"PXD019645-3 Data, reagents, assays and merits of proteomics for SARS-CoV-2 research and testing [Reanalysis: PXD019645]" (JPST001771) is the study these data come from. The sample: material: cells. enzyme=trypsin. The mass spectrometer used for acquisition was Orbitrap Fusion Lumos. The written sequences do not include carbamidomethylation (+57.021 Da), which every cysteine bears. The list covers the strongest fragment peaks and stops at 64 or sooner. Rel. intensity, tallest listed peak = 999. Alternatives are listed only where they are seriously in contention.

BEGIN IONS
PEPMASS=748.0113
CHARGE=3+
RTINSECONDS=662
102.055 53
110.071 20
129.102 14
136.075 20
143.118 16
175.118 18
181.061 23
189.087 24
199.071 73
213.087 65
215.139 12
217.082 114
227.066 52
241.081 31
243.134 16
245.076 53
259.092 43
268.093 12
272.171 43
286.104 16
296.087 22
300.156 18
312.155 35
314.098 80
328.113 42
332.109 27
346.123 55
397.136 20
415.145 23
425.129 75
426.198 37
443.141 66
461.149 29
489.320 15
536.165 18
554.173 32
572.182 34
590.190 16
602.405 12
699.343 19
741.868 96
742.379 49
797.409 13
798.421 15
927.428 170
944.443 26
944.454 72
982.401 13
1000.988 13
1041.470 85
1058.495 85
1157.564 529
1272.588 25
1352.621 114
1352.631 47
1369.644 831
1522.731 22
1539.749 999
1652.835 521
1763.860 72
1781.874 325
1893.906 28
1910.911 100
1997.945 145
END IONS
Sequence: EDSEELGLPDVNPMCQRPR (confident, 99%)
Calculated monoisotopic mass: 2241.0154 Da
Precursor error: -1.5 ppm
Neutral mass: 2241.012 Da
Residues the ladder does not order: E1-D2, P13-R17
Peak assignments: 102.06 [a1+] | 175.12 [y1+] | 213.09 [internal PD] | 215.14 [internal EL-CO] | 217.08 [a2+] | 227.07 [b2-H2O+] | 241.08 [internal EE-H2O] | 243.13 [internal EL] | 245.08 [b2+] | 259.09 [internal EE] | 272.17 [y2+] | 300.16 [internal ELG] | 312.16 [internal PDV] | 314.10 [b3-H2O+] | 328.11 [internal SEE-H2O] | 332.11 [b3+] | 346.12 [internal SEE] | 426.20 [internal PDVN] | 443.14 [b4-H2O+] | 461.15 [b4+] | 572.18 [b5-H2O+] | 590.19 [b5+] | 741.87 [y12++] | 927.43 [y7-NH3+] | 944.45 [y7+] | 1041.47 [y8-NH3+] | 1058.50 [y8+] | 1157.56 [y9+] | 1272.59 [y10+] | 1352.62 [y11-NH3+] | 1369.64 [y11+] | 1522.73 [y13-NH3+] | 1539.75 [y13+] | 1652.84 [y14+] | 1763.86 [y15-H2O+] | 1781.87 [y15+] | 1893.91 [y16-NH3+] | 1910.91 [y16+] | 1997.95 [y17+]